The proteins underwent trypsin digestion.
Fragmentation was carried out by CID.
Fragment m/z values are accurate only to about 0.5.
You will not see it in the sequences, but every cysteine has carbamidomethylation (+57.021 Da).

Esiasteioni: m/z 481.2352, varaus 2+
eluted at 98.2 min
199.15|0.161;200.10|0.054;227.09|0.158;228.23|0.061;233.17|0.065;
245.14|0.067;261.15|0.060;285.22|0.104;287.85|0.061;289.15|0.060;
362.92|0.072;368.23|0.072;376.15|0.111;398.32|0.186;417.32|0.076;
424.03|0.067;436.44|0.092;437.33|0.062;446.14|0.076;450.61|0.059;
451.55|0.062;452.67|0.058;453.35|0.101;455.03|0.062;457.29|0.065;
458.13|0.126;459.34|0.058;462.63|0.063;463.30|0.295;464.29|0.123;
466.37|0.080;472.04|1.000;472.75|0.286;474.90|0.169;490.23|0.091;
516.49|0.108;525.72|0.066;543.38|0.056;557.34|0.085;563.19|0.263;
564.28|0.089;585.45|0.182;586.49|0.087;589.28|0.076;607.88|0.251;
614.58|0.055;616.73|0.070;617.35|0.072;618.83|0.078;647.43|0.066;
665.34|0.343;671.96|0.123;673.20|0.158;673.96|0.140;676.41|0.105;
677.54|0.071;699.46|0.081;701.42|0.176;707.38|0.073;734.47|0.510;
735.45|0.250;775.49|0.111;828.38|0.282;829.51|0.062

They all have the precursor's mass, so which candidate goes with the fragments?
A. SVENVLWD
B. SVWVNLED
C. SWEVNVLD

Select B (SVWVNLED). b and y ions with a match: 2 for A, 8 for B and 2 for C.

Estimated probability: 99%
Peaks accounted for: {"376.15": "y3", "490.23": "y4", "589.28": "y5", "775.49": "y6", "699.46": "b6", "828.38": "b7", "245.14": "y2-H2O", "829.51": "b7 iso1"}